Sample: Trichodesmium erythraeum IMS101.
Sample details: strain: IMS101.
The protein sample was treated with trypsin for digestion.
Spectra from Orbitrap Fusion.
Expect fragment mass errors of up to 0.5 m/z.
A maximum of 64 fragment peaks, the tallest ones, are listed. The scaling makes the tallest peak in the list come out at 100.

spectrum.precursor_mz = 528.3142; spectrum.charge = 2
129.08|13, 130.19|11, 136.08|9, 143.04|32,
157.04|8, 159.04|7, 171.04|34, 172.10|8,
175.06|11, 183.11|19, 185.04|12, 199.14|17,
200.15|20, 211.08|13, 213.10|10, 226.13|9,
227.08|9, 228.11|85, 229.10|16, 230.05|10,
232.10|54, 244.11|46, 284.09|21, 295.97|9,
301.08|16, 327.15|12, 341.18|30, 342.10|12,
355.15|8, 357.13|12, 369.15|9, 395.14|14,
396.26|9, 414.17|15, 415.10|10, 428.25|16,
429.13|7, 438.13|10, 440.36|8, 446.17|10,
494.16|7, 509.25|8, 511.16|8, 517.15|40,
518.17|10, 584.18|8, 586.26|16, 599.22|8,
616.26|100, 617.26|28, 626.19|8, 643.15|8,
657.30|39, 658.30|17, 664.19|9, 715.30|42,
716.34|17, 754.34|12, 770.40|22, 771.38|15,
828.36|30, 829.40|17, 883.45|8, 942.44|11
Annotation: 157.04 y(1)-H2O; 175.06 y(1); 200.15 a(2); 211.08 b(2)-NH3; 228.11 b(2); 232.10 y(2); 341.18 b(3); 440.36 b(4); 446.17 y(4); 517.15 y(5); 518.17 y(5) isotope; 599.22 y(6)-NH3; 616.26 y(6); 617.26 y(6) isotope; 715.30 y(7); 716.34 y(7) isotope; 828.36 y(8); 829.40 y(8) isotope; 942.44 y(9)
Suggested sequence: LNLVVAVDGR
Reliability: firm
Alternatives: none close
Bonds covered: 8 of 9 | Taxon: Trichodesmium erythraeum | Precursor neutral mass: 1054.614 Da | Order taken from the database: V7-D8